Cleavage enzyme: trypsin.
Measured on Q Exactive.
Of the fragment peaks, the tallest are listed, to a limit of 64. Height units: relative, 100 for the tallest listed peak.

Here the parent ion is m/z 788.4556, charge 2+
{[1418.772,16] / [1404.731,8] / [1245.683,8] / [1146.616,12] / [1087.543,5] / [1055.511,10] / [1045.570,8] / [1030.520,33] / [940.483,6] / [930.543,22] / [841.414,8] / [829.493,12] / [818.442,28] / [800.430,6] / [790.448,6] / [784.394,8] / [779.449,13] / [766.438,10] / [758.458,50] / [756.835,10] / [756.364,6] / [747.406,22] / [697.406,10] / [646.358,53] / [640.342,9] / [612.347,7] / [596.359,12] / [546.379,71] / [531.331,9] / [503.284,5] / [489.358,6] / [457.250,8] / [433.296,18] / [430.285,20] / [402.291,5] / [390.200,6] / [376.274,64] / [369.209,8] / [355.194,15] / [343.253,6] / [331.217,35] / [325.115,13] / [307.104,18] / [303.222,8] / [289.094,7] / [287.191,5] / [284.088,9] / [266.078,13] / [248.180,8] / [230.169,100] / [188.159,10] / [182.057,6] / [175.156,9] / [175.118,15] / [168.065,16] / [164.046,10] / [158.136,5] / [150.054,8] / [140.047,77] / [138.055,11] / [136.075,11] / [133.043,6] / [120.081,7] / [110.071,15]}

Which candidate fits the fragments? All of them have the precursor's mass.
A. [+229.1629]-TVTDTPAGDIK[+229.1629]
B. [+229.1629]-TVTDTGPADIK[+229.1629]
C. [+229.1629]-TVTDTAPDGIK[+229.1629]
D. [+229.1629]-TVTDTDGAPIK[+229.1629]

Answer: C
Matched b and y ions: 13 for A, 13 for B, 17 for C and 13 for D.

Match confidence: high
Fragment ions: 230.169 (intact tag), 303.222 (a(1)), 331.217 (b(1)), 376.274 (y(1)), 402.291 (a(2)), 430.285 (b(2)), 489.358 (y(2)), 531.331 (b(3)), 546.379 (y(3)), 646.358 (b(4)), 747.406 (b(5)), 758.458 (y(5)), 779.449 (precursor-H2O(2+)), 790.448 (a(6)), 800.430 (b(6)-H2O), 818.442 (b(6)), 829.493 (y(6)), 930.543 (y(7)), 1030.520 (b(8)), 1045.570 (y(8)), 1087.543 (b(9)), 1146.616 (y(9)), 1245.683 (y(10))